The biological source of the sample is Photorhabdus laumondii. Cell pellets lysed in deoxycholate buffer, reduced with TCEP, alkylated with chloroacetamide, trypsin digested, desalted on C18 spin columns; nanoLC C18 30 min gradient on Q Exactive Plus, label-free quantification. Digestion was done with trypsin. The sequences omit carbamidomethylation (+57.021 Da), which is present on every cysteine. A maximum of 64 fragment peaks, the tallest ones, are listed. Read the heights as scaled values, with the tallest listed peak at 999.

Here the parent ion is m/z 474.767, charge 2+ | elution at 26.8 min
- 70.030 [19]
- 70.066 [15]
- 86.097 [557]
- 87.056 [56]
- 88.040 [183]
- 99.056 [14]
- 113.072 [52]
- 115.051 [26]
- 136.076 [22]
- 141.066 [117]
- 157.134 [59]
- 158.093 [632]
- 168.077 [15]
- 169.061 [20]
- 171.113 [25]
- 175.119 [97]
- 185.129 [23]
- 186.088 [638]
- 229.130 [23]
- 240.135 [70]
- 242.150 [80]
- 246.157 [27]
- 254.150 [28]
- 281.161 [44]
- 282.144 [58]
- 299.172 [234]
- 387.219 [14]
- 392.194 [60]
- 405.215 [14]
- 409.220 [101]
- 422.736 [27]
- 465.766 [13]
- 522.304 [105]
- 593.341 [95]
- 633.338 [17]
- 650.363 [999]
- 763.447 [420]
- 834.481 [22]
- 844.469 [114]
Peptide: NAIGAIYAR - 0.99
Calculated mass: 947.5189 Da; Explained intensity: 87%; Bonds covered: 8 of 8; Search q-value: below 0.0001; From protein: Nucleoside diphosphate kinase (ndk, Q7N710); Location: 18-26; Precursor neutral mass: 947.519 Da
Interpreted peaks: 175.12 [y1] | 246.16 [y2] | 409.22 [y3] | 522.30 [y4] | 593.34 [y5] | 650.36 [y6] | 763.45 [y7] | 834.48 [y8] | 186.09 [b2] | 299.17 [b3] | 229.13 [y2-17] | 392.19 [y3-17] | 633.34 [y6-17] | 168.08 [b2-18] | 169.06 [b2-17] | 281.16 [b3-18] | 282.14 [b3-17] | 87.06 [a1] | 158.09 [a2] | 465.77 [prec-18^2] | 157.13 [AI-28 internal] | 171.11 [IG internal] | 185.13 [AI internal] | 242.15 [AIG internal] | 405.22 [GAIY internal] | 86.10 [Imm-L/I] | 136.08 [Imm-Y]